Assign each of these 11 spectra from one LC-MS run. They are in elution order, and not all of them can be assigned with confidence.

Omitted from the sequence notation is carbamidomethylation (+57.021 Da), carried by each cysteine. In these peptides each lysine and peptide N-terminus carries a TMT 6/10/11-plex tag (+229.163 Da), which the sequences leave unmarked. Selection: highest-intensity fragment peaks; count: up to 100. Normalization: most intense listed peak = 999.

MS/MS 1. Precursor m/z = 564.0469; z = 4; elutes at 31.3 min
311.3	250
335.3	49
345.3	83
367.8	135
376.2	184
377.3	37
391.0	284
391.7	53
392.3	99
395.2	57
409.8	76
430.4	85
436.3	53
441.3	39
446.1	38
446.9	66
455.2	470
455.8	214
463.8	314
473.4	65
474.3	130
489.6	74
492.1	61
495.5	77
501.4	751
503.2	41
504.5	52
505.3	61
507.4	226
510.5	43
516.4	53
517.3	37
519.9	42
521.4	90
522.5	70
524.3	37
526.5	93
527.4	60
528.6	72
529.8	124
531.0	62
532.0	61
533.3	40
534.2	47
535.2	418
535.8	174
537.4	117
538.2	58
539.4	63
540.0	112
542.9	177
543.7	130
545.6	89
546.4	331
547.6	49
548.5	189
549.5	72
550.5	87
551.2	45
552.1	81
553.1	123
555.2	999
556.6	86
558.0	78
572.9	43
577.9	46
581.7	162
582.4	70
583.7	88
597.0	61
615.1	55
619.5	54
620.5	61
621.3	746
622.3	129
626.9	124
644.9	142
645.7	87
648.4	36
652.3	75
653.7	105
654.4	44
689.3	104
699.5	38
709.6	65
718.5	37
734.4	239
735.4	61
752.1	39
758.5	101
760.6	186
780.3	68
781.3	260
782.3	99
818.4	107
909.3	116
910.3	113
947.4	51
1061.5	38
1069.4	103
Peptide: ADSGEEENTKN[+0.9840]GGEK
Reliability: 0.90
Next best: none
Fragment ions:
y5(2+)	367.8
y1	376.2
y1 isotope	377.3
b7(2+)	474.3
b3	503.2
y2	505.3
y6(2+)	546.4
b9(2+)	581.7
y7(2+)	597.0
y4	619.5
b5	689.3
y9(2+)	718.5
y5	734.4
y5 isotope	735.4
b10(2+)	760.6
b6	818.4
b7	947.4
b8	1061.5

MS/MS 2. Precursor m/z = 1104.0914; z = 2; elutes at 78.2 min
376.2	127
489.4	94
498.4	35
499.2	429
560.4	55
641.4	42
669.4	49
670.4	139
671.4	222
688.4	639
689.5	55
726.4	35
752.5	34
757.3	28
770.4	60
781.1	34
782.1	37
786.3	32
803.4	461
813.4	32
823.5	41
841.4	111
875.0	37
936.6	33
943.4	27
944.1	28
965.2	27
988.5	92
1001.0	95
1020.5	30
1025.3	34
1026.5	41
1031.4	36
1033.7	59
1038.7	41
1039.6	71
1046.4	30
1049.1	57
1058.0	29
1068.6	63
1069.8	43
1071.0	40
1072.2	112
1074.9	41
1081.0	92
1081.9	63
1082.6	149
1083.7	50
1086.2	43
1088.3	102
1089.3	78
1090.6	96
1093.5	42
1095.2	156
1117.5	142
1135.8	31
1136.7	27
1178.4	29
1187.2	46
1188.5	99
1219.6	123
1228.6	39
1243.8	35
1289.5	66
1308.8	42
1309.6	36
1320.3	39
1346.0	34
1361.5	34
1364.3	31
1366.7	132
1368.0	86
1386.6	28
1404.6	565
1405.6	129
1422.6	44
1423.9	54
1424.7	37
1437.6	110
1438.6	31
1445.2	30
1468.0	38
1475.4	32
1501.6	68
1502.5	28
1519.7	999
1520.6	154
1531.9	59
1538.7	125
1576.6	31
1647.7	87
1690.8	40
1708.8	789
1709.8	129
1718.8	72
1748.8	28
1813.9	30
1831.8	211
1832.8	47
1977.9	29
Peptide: GPDGLTAFEATDN[+0.9840]QAIK
Reliability: 0.99
Next best: none
Fragment ions:
y1	376.2
y2	489.4
b3	499.2
y3	560.4
a5	641.4
b5	669.4
y4-H2O	670.4
y4-NH3	671.4
y4	688.4
y4 isotope	689.5
b6-H2O	752.5
b6	770.4
y5-NH3	786.3
y5	803.4
a7	813.4
b7-H2O	823.5
b7	841.4
b8	988.5
y8	1090.6
p-H2O(2+)	1095.2
b9	1117.5
b10	1188.5
y9	1219.6
b11	1289.5
y10	1366.7
b12-H2O	1386.6
b12	1404.6
b12 isotope	1405.6
y11	1437.6
y11 isotope	1438.6
b13-H2O	1501.6
b13-H2O isotope	1502.5
b13	1519.7
b13 isotope	1520.6
y12	1538.7
b14	1647.7
y14	1708.8
y14 isotope	1709.8
b15	1718.8
b16-H2O	1813.9
b16	1831.8
b16 isotope	1832.8

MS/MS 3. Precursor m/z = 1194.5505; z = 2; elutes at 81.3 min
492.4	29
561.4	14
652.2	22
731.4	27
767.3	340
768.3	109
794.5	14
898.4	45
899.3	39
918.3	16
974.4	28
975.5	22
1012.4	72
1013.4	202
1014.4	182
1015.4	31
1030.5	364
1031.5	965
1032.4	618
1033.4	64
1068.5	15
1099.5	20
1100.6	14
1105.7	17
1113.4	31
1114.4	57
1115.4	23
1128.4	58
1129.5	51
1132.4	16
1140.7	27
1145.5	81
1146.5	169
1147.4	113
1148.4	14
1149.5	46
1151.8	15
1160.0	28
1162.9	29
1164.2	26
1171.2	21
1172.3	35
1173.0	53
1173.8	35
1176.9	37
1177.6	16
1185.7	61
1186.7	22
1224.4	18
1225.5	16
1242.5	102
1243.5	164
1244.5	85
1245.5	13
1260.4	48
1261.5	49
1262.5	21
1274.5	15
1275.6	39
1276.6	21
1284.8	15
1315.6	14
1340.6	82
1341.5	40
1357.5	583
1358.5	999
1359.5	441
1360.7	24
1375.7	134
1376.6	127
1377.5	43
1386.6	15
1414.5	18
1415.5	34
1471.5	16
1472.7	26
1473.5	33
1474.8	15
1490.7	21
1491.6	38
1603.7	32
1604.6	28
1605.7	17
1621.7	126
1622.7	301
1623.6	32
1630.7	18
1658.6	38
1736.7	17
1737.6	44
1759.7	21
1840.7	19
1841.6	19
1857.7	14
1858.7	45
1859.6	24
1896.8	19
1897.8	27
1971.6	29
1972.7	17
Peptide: VYCDMN[+0.9840]TEN[+0.9840]GGWTVIQNR
Reliability: 0.45
Next best: other - 0.55
Fragment ions:
b2	492.4
b3	652.2
b4	767.3
b4 isotope	768.3
b6	1013.4
y9	1030.5
b7	1114.4
b7 isotope	1115.4
y10-NH3	1128.4
y10-NH3 isotope	1129.5
y10	1145.5
b8	1243.5
b8 isotope	1244.5
b9-H2O	1340.6
b9	1358.5
b9 isotope	1359.5
y12	1375.7
y12 isotope	1376.6
b10	1415.5
y13-NH3	1473.5
y13	1490.7
y14-H2O	1603.7
y14	1621.7
b12	1658.6
b13	1759.7
b14-H2O	1840.7
b14-H2O isotope	1841.6
b14	1858.7
b14 isotope	1859.6

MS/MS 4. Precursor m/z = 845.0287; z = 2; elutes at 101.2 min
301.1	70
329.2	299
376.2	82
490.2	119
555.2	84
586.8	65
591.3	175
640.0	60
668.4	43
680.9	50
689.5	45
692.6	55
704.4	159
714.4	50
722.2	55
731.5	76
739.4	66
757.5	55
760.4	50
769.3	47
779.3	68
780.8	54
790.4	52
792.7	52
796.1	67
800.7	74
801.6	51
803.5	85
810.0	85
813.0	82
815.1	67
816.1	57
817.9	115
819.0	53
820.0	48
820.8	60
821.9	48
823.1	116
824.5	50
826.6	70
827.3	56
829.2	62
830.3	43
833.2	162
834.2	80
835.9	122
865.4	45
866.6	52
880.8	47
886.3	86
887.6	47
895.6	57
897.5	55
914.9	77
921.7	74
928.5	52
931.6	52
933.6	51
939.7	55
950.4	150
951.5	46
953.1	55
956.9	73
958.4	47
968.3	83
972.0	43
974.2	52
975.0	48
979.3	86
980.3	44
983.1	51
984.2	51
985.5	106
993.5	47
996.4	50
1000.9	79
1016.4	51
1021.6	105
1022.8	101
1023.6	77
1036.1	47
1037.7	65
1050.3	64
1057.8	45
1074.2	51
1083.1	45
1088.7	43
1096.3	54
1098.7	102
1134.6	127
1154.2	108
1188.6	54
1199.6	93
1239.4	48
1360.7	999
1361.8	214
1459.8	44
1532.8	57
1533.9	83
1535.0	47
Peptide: VPQ[+0.9840]IAFVITGGK
Reliability: 0.98
Next best: none
Fragment ions:
a1	301.1
b1	329.2
y1	376.2
y3	490.2
b3	555.2
y4	591.3
b4	668.4
y11(2+)	680.9
y5	704.4
b5	739.4
y6	803.5
p-H2O(2+)	835.9
b6	886.3
y7	950.4
y7 isotope	951.5
b7	985.5
y8	1021.6
b8	1098.7
y9	1134.6
b9	1199.6
y11	1360.7
y11 isotope	1361.8

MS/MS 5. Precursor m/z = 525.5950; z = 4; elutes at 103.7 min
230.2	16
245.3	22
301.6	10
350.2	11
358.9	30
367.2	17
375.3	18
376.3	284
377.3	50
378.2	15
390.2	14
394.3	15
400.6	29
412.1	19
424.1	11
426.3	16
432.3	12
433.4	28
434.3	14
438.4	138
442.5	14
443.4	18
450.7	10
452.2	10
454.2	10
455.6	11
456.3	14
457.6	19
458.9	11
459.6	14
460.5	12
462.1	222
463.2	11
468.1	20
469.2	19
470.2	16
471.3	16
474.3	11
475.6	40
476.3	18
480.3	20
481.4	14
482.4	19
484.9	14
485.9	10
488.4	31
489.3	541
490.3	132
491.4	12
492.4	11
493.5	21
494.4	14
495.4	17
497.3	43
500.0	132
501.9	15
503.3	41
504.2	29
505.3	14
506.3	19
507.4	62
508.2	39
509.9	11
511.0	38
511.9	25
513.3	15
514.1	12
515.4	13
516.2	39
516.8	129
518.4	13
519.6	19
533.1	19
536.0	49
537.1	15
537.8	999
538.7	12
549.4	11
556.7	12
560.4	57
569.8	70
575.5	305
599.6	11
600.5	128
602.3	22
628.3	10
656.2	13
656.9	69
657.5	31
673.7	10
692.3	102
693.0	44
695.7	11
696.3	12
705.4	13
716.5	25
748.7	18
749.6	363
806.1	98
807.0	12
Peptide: unknown

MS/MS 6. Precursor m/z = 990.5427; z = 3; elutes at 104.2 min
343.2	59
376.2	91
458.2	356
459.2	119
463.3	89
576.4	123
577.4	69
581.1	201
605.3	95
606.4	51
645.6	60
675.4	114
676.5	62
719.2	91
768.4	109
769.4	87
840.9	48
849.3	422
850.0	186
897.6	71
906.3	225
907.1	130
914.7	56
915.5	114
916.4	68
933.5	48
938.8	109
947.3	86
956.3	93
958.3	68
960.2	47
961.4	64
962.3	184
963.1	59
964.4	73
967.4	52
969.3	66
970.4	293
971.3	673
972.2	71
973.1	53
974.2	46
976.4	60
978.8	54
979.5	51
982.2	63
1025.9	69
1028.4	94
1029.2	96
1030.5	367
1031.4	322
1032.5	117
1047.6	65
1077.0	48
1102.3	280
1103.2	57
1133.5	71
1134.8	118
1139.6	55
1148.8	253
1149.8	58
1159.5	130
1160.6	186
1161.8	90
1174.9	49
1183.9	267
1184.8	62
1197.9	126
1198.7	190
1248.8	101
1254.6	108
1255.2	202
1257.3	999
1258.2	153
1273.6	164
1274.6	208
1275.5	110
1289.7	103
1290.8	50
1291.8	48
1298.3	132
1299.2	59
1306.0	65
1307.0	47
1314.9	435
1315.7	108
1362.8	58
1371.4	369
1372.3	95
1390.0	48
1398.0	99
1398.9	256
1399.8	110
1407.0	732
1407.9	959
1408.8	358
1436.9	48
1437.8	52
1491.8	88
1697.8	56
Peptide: no peptide assigned

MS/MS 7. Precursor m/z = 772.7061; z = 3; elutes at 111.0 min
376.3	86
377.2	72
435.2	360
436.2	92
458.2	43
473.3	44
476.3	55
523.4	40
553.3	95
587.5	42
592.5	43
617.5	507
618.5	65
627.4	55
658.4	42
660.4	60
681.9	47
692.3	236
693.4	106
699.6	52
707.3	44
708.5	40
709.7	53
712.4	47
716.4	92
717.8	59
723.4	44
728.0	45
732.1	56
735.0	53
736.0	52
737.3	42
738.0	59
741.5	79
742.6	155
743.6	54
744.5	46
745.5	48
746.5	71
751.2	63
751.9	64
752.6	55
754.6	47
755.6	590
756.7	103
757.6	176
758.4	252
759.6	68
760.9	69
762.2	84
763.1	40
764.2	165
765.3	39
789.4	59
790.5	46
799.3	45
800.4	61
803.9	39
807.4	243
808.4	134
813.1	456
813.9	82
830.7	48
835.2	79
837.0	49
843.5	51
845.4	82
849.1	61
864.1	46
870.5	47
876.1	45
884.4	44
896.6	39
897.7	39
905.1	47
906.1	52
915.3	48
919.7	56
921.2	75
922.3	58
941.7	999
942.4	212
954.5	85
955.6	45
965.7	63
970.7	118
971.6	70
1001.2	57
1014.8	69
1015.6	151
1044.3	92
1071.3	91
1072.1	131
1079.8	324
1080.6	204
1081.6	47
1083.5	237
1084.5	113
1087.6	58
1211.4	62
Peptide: FVTTEFEPCFDAADFIR with a sodium ion in place of a proton (+21.982 Da); the site is not settled
Reliability: 0.90
Next best: none
Fragment ions:
y3	435.2
y3 isotope	436.2
b2	476.3
b7(2+)	553.3
y6	692.3
y6 isotope	693.4
y12(2+) or b10(2+)	755.6
y7 or b5	807.4
b11(2+)	813.1
b14(2+)	941.7
y8 or b6	954.5
y16(2+)	970.7
b16(2+)	1071.3

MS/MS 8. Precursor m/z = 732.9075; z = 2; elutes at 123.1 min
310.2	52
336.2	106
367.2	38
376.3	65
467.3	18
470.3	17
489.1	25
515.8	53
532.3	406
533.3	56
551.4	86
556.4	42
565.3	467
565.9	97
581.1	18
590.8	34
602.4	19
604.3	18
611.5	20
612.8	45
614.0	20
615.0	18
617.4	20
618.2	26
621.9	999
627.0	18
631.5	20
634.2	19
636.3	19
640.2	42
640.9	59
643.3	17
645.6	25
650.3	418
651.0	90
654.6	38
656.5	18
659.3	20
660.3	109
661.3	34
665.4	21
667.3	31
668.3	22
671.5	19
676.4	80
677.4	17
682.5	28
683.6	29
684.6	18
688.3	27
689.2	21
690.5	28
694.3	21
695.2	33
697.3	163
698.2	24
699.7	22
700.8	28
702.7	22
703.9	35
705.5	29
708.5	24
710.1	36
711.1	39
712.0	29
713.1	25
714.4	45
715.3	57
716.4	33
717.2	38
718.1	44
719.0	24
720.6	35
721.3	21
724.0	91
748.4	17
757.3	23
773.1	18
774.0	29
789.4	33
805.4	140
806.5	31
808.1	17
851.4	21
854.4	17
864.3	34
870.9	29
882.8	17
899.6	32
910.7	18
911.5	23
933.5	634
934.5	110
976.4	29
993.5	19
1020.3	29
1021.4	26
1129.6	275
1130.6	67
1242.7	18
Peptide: ADFLEQPVLGF
Reliability: 0.99
Next best: none
Fragment ions:
y3	336.2
y5	532.3
y5 isotope	533.3
y6	660.3
y6 isotope	661.3
b4	676.4
b4 isotope	677.4
p-H2O(2+)	724.0
y7	789.4
b5	805.4
b5 isotope	806.5
b6	933.5
b6 isotope	934.5
b8	1129.6
b8 isotope	1130.6
b9	1242.7

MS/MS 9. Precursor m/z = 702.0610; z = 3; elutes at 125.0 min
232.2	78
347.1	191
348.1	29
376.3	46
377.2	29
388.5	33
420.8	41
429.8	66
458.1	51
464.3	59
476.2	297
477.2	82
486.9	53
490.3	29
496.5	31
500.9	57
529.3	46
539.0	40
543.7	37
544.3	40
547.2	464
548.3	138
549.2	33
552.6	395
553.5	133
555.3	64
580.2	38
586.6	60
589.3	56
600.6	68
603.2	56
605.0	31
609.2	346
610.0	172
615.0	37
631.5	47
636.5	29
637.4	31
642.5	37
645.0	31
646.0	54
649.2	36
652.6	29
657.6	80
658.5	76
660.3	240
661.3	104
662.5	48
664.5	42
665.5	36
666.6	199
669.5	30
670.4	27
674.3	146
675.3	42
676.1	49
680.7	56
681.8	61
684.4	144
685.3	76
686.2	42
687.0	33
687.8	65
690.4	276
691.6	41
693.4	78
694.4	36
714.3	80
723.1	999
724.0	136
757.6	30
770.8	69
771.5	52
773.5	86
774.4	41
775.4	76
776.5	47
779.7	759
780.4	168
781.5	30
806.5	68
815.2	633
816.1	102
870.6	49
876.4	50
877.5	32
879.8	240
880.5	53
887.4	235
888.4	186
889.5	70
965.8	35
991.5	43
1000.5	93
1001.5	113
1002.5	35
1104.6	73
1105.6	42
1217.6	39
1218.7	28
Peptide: FSPLTTN[+0.9840]LINLLAEN[+0.9840]GR
Reliability: 0.98
Next best: none
Fragment ions:
y2	232.2
y3	347.1
b2	464.3
y4	476.2
y4 isotope	477.2
y5	547.2
y5 isotope	548.3
b8(2+)	552.6
b9(2+)	609.2
b10-H2O(2+)	657.6
y6	660.3
y6 isotope	661.3
b10(2+)	666.6
b4	674.3
b4 isotope	675.3
b11(2+)	723.1
y7	773.5
y7 isotope	774.4
b5	775.4
b5 isotope	776.5
b12(2+)	779.7
b13(2+)	815.2
b6	876.4
b6 isotope	877.5
b14(2+)	879.8
y8	887.4
b7	991.5
y9	1000.5
b8	1104.6
b8 isotope	1105.6
b9	1217.6
b9 isotope	1218.7

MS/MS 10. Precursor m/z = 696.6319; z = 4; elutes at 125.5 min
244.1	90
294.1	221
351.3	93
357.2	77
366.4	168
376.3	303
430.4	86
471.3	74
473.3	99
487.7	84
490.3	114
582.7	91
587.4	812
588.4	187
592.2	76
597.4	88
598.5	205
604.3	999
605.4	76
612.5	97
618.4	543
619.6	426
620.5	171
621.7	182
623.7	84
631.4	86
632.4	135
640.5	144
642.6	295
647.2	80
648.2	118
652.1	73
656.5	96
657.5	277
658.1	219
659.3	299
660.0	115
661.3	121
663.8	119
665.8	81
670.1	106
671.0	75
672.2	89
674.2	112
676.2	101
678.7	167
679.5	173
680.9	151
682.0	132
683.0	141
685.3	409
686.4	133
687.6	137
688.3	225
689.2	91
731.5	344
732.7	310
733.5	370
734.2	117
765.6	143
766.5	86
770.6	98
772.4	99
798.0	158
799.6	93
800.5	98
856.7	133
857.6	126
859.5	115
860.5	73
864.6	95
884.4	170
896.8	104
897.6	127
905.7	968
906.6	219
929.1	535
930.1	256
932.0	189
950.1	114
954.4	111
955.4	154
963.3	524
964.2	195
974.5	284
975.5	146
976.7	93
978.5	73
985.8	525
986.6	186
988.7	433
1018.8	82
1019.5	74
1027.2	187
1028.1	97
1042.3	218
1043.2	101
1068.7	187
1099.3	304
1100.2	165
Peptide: GLAFIQDPDGYWIEILNPNK plus a sodium ion in place of a proton (+21.982 Da), site not determined
Reliability: 0.90
Next best: none
Fragment ions:
y1	376.3
b3	471.3
y2-NH3	473.3
y2	490.3
y3	587.4
y3 isotope	588.4
b4	618.4
b5	731.5
y11(2+)	799.6
b6	859.5
b6 isotope	860.5
y13(2+)	905.7
b14(2+)	929.1
y14(2+)	963.3
b7	974.5
b7 isotope	975.5
b15(2+)	985.8
y15(2+)	1027.2
b16(2+)	1042.3
b17(2+)	1099.3

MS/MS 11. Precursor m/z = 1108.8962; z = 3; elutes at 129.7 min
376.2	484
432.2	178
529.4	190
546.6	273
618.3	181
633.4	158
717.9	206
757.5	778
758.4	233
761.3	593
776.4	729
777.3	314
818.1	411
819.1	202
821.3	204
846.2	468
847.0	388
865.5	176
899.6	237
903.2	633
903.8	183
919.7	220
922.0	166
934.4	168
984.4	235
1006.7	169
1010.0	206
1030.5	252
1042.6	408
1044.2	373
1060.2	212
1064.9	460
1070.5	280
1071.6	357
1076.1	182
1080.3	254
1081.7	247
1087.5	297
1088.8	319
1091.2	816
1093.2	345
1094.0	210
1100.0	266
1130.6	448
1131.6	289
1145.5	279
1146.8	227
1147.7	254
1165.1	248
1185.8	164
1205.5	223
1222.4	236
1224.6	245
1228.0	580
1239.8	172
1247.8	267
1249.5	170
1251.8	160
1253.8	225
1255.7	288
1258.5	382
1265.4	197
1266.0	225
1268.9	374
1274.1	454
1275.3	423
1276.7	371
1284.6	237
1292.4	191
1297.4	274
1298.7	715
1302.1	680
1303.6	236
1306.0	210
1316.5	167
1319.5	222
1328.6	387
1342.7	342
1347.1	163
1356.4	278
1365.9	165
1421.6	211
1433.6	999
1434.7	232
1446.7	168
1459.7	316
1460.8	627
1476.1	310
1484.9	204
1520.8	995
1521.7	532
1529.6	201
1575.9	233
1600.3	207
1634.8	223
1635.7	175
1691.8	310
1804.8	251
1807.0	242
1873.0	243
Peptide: unknown

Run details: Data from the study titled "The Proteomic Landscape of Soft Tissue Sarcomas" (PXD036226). Biological source: Homo sapiens. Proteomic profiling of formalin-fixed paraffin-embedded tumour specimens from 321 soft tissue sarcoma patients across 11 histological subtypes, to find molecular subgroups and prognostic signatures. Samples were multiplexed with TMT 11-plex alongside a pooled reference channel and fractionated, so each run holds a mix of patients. Sample conditions: material: formalin-fixed paraffin-embedded tumour tissue; clinical group: soft tissue sarcoma; mixed: 10 sarcoma patient samples plus pooled reference; fraction: high-pH fraction 05. Proteins were digested with trypsin. Measured on Orbitrap Fusion Lumos (CID). Fragment masses are of low resolution, good to about 0.5 m/z.